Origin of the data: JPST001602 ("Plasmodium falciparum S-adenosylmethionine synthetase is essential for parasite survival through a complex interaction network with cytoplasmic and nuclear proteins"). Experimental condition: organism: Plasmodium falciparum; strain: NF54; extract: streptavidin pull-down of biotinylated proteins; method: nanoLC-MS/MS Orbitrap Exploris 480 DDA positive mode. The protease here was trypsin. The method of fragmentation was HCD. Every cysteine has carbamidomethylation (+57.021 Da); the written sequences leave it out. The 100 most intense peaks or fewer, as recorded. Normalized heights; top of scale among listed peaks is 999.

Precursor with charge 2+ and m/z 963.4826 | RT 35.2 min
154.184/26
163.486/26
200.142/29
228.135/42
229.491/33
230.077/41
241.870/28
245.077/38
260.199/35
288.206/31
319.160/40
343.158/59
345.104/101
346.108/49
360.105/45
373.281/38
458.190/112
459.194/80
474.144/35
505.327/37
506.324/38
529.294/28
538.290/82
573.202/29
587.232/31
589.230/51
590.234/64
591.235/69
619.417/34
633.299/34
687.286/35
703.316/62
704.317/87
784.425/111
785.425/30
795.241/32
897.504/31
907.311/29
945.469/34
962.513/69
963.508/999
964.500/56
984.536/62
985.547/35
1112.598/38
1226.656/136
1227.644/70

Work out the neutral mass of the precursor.
1924.951 Da [(m/z − 1.00728) × 2].

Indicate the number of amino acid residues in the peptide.
16 residues in total.

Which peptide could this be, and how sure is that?
LNDEDINQSIFVEYVK (0.99)

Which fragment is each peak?
a2 200.142, b2 228.135, b3 343.158, internal DED 360.105, internal NDED 474.144, y4 538.290, b5 587.232, y6 784.425, y6 iso1 785.425, y7 897.504, y8 984.536, y8 iso1 985.547, y9 1112.598, y10 1226.656

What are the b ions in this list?
b2, b3 and b5.

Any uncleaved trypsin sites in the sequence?
None.

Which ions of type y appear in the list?
y4, y6, y7, y8, y9 and y10.

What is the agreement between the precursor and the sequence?
The error is +4.6 ppm relative to the theoretical m/z of 963.4782.